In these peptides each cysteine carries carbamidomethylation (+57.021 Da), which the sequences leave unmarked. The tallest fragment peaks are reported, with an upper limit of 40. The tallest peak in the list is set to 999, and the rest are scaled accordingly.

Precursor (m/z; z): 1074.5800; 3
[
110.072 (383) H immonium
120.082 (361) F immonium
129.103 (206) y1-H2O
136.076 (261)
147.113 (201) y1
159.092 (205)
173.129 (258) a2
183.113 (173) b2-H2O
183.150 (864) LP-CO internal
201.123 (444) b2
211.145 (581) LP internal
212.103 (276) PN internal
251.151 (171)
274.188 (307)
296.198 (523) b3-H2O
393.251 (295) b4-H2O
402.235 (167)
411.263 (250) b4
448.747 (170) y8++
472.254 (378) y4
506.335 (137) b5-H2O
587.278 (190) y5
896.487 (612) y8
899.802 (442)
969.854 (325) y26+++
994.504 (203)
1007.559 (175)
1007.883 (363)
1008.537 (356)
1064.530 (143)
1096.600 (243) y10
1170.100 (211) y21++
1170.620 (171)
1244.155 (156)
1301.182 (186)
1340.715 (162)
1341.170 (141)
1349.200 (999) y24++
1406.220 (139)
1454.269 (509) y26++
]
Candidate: ISLPLPNFSSLNLRETNLDSLPLVDTHSK as its M+1 isotope
Assignment confidence: good, 90%
Modifications: none; Chemical formula: C143H234N38O46; Neutral mass: 3220.718 Da (M+1 peak)

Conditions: The sample was prepared from Homo sapiens. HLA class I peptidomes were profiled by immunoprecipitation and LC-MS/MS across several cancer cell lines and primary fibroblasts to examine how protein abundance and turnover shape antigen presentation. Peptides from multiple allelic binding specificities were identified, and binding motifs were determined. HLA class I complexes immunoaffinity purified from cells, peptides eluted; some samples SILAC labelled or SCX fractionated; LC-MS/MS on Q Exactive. Recorded for this sample: material: cells; extract: HLA class I bound peptides (immunoprecipitation); fraction: SCX fraction 3. Fragmentation type: HCD.